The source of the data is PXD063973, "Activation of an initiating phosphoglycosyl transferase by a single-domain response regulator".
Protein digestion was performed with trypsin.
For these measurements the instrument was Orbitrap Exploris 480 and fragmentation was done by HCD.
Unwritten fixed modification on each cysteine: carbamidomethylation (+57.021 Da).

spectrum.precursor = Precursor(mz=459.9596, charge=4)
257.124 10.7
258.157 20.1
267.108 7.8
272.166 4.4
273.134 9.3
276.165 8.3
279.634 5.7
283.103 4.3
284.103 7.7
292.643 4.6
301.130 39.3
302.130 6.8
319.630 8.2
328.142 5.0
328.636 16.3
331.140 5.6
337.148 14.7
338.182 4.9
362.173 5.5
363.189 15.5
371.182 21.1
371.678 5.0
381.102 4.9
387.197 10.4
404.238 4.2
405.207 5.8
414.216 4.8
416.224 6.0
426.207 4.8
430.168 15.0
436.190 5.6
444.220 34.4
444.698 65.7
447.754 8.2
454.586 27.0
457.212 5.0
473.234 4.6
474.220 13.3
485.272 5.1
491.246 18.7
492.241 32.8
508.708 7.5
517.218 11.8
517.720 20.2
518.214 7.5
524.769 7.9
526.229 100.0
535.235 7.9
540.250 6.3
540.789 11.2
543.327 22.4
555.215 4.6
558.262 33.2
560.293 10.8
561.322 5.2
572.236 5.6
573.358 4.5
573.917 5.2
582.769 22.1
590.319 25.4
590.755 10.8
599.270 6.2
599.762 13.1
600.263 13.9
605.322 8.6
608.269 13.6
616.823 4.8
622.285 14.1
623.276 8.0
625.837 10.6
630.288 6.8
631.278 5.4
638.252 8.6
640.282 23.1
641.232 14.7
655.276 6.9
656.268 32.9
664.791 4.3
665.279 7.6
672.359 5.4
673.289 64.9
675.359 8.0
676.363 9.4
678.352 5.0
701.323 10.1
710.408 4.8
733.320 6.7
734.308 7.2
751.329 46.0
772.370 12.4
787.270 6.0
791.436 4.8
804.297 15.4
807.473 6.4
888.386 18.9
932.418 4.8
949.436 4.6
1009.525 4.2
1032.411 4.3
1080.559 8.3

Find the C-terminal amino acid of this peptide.
Lysine, symbol K.

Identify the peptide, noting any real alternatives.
{"TREGNDLYHEMQDTK": 0.99}

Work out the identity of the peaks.
  526.229 y8^2+
  444.698 y7^2+
  673.289 b6
  751.329 y6
  301.130 int(YH)
  444.220 b4
  558.262 b5
  656.268 b6-NH3
  640.282 y10^2+
  582.769 y9^2+
  517.720 y8-NH3^2+
  258.157 b2
  888.386 y7
  491.246 y4
  328.636 b6-NH3^2+
  363.189 y3
  430.168 int(YHE)
  337.148 b6^2+
  622.285 y5
  600.263 b10-NH3^2+ iso1
  608.269 b10^2+
  474.220 y4-NH3
  599.762 b10-NH3^2+
  517.218 y8-H2O^2+
  387.197 b3
  273.134 int(YH-CO)
  535.235 b9-NH3^2+
  267.108 int(HE)
  665.279 b11-NH3^2+
  734.308 y6-NH3
  655.276 b6-H2O
  733.320 y6-H2O
  540.250 b5-H2O
  599.270 b10-H2O^2+
  416.224 a4
  279.634 b5^2+
  631.278 y10-H2O^2+
  328.142 b6-H2O^2+
  457.212 int(REGN)
  426.207 b4-H2O
  932.418 b8-NH3
  414.216 int(LYH)
  473.234 y4-H2O
  949.436 b8
  664.791 b11-H2O^2+
Probably co-isolated: THVYEAAISETR [z=3] - y2 276.165, b3 338.182, y3 405.207, y4 492.241, y5 605.322, b5 630.288, y6 676.363, b6 701.323